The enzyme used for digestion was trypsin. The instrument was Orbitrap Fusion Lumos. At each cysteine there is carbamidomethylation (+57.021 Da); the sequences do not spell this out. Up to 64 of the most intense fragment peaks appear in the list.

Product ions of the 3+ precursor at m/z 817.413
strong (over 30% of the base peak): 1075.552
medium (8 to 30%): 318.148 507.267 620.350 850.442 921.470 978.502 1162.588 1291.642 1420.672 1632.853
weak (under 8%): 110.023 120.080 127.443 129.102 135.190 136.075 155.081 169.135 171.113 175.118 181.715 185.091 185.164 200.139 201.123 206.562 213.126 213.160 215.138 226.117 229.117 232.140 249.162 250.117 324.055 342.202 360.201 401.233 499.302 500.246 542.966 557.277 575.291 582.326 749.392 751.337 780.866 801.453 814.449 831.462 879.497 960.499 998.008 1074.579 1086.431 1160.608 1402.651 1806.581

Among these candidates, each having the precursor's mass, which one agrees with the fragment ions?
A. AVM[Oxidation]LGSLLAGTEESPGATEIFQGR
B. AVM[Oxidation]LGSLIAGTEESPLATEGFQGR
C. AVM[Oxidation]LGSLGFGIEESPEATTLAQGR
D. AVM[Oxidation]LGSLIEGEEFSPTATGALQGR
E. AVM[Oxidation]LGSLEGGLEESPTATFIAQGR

(A)
How many b and y ions does each candidate match? 17 for A, 13 for B, 6 for C, 7 for D and 6 for E.

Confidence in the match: 0.99
Matched peaks: F immonium at 120.080 | int PG at 155.081 | b2 at 171.113 | y1 at 175.118 | int SP at 185.091 | int SL at 201.123 | int PGA at 226.117 | y2 at 232.140 | b3 at 318.148 | y3 at 360.201 | y4 at 507.267 | b6-H2O at 557.277 | b6 at 575.291 | y5 at 620.350 | y6 at 749.392 | y15-H2O²⁺ at 780.866 | b8 at 801.453 | y7 at 850.442 | y8 at 921.470 | y9-H2O at 960.499 | y9 at 978.502 | y10 at 1075.552 | y11 at 1162.588 | y12 at 1291.642 | y13-H2O at 1402.651 | y13 at 1420.672